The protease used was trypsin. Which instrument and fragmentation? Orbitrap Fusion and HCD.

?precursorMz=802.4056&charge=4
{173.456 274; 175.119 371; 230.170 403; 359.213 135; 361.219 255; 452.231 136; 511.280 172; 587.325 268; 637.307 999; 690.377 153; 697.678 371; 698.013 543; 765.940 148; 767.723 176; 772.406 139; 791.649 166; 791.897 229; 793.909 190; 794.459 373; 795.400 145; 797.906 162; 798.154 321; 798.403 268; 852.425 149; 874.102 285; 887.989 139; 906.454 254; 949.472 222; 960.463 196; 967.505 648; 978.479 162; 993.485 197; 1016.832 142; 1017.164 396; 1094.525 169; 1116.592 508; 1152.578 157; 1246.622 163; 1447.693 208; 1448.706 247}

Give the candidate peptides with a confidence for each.
  (+229.16)-VEEC(+57.02)RGPTDC(+57.02)GWGK(+229.16)PISESLESVR | near certain, 98%

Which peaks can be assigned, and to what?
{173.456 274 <none>; 175.119 371 <y1>; 230.170 403 <tag ion>; 359.213 135 <none>; 361.219 255 <y3>; 452.231 136 <b5^2>; 511.280 172 <none>; 587.325 268 <b3>; 637.307 999 <b9^2>; 690.377 153 <y6>; 697.678 371 <b14^3>; 698.013 543 <b14^3 13C>; 765.940 148 <y12^2>; 767.723 176 <b16^3>; 772.406 139 <none>; 791.649 166 <none>; 791.897 229 <none>; 793.909 190 <none>; 794.459 373 <none>; 795.400 145 <none>; 797.906 162 <prec-H2O^4>; 798.154 321 <prec-NH3^4>; 798.403 268 <prec-NH3^4 13C>; 852.425 149 <none>; 874.102 285 <y21^3>; 887.989 139 <none>; 906.454 254 <y8>; 949.472 222 <b21^3>; 960.463 196 <none>; 967.505 648 <y15^2>; 978.479 162 <b22^3>; 993.485 197 <none>; 1016.832 142 <none>; 1017.164 396 <none>; 1094.525 169 <none>; 1116.592 508 <y10>; 1152.578 157 <y19^2>; 1246.622 163 <none>; 1447.693 208 <none>; 1448.706 247 <none>}

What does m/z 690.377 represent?
For m/z 690.377, the assignment is y6: the last 6 residues (SLESVR), charge 1+.